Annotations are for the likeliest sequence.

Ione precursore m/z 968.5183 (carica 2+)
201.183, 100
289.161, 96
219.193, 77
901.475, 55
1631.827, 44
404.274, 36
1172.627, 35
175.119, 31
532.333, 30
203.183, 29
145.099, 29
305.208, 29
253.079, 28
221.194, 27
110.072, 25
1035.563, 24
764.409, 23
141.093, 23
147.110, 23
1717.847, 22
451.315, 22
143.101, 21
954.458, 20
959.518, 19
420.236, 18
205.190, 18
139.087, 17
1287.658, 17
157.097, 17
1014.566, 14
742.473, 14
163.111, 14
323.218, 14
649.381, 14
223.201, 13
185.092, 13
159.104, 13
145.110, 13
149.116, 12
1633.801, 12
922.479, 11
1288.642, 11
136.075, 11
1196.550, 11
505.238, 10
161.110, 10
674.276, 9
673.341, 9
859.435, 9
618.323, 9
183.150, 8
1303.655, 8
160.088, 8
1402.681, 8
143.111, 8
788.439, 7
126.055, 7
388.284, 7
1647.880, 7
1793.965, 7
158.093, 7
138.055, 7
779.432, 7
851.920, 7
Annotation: [(175.119, "y_1 +R"), (289.161, "y_3 +GG"), (505.238, "y_5 +TD"), (618.323, "y_6 +I"), (901.475, "y_9 +PSV"), (1014.566, "y_10 +L"), (1172.627, "y_12 +SA"), (1287.658, "y_13 +D"), (1402.681, "y_14 +D"), (649.381, "b_3 +(itraq8)-KTD"), (764.409, "b_4 +D"), (922.479, "b_6 +SA"), (1035.563, "b_7 +L"), (1647.880, "b_13"), (158.093, "y_1-NH3"), (959.518, "precursor-H2O++")]
Peptide call: (itraq8)-KTDDSALPSVITDGGR 0.70; alternatively K(itraq8)TDDSALPSVITDGGR 0.30
Neutral mass: 1935.022 Da

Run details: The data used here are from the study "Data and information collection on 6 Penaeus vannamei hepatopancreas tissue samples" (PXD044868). Biological source: Penaeus vannamei. Experimental condition: material: hepatopancreas; treatment: white spot syndrome virus infection; time: 12 h post infection. Digested with trypsin. Spectra were acquired on Q Exactive HF.